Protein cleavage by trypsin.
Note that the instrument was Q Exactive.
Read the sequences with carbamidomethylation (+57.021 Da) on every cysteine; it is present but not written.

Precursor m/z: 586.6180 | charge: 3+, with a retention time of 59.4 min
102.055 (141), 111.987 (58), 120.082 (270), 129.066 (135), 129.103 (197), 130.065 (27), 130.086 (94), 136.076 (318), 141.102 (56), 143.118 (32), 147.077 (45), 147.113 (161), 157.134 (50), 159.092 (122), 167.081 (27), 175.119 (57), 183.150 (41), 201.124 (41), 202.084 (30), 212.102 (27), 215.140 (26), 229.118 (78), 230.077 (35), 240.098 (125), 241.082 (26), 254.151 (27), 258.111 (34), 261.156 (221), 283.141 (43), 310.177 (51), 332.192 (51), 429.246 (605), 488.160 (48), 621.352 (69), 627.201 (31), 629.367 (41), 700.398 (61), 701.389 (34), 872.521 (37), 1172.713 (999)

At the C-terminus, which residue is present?
It is lysine (K).

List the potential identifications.
NDEEWEAALASIPAGGK [99%]

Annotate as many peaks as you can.
147.11: y1; 261.16: y3; 332.19: y4; 429.25: y5; 629.37: y7; 700.40: y8; 230.08: b2; 488.16: b4; 129.10: y1-H2O; 130.09: y1-NH3; 202.08: a2; 283.14: internal PAGG; 102.06: immonium E; 159.09: immonium W

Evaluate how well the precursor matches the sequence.
The m/z should be 586.6162 in theory, so the error is +3.1 ppm.

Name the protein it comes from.
Oligopeptidase F (pepF, S5ZZB5, Treponema pedis), residues 26 to 42.

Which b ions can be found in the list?
b2 and b4.

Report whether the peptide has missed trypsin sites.
No missed sites.